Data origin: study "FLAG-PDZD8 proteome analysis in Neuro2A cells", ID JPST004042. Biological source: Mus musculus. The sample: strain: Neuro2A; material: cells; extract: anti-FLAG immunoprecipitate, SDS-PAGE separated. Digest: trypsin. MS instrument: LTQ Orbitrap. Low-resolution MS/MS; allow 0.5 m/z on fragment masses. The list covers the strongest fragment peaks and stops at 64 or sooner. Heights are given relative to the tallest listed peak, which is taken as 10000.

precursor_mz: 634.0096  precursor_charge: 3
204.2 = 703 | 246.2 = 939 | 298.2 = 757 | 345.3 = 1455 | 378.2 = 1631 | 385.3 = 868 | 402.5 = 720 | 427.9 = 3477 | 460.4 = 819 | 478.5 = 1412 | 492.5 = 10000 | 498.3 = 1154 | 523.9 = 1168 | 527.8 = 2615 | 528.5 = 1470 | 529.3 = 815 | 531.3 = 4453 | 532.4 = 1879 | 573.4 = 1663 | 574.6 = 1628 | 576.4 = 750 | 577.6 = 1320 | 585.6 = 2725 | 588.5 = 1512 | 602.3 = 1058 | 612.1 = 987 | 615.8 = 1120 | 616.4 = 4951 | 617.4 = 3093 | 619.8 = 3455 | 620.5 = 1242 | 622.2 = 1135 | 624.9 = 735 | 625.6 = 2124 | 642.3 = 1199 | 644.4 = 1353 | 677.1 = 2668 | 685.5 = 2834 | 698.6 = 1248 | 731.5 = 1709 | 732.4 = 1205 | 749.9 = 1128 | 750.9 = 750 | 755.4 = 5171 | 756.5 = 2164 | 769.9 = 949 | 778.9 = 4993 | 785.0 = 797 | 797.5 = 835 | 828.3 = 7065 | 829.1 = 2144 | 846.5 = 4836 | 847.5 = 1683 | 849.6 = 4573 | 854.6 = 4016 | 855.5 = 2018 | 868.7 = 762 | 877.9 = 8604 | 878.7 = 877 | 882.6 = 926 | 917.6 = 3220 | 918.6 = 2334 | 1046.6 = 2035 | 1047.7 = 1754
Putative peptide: (cam)-AERDILVEADSLWVVK
Posterior probability: 0.55
Could also be: AE(cam)RDILVEADSLWVVK - 0.10; AERD(cam)ILVEADSLWVVK - 0.10; other - 0.25
Measured neutral mass: 1899.007 Da
Peaks accounted for (top candidate):
mz,ion
246.2,y2
345.3,y3
378.2,b6++
427.9,b7++
492.5,b8++
523.9,y9++
527.8,b9++
531.3,y4
532.4,y4 13C
573.4,y10++
576.4,b10-H2O++
585.6,b10++
642.3,b5
644.4,y5
685.5,b12++
731.5,y6
755.4,b6
756.5,b6 13C
778.9,b13++
828.3,b14++
846.5,y7
847.5,y7 13C
854.6,b7
855.5,b7 13C
868.7,b15-H2O++
877.9,b15++
917.6,y8
918.6,y8 13C
1046.6,y9